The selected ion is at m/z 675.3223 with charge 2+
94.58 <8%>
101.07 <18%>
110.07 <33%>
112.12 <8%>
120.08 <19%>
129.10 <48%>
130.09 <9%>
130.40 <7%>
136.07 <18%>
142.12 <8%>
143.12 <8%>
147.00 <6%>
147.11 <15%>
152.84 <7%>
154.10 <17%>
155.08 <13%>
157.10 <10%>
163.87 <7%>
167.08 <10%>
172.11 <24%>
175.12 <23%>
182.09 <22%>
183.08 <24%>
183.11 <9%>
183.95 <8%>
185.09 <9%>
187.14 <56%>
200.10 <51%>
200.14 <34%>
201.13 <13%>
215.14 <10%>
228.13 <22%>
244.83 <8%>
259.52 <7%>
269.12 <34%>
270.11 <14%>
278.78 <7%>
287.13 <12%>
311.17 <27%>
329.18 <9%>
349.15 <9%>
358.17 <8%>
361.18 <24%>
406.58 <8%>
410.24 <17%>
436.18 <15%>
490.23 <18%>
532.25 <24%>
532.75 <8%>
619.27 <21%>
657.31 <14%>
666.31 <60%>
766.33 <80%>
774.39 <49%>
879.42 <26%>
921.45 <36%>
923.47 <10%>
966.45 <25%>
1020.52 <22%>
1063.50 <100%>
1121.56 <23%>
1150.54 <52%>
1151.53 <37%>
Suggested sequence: QASPSIFEEGER (confident)
Modifications: none; Theoretical neutral mass: 1348.6259 Da; Precursor mass error: +3.1 ppm; Protein: Acetoin degradation regulation pathway protein (BATR1942_12660, A0ABN3ZBE6); Taxon: Bacillus atrophaeus
Annotation:
y9: 1063.50
y6: 766.33
prec-H2O 2+: 666.31
y10: 1150.54
b2: 200.10
b3-H2O: 269.12
y7: 879.42
y8: 966.45
y9 2+: 532.25
y3: 361.18
a2: 172.11
b2-NH3: 183.08
y1: 175.12
b2-H2O: 182.09
y5: 619.27
imm F: 120.08
y4: 490.23
a1: 101.07
b3-NH3: 270.11
b3: 287.13
int(SP-H2O): 167.08
int(SP-CO): 157.10
int(SP): 185.09

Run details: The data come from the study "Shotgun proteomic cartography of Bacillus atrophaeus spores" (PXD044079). Biological source: Bacillus atrophaeus ATCC 9372. The sample: strain: ATCC 9372; material: spores; extract: SDS-PAGE single band, trypsin digest. Enzyme used for proteolysis: trypsin. Spectrometer: Q Exactive HF.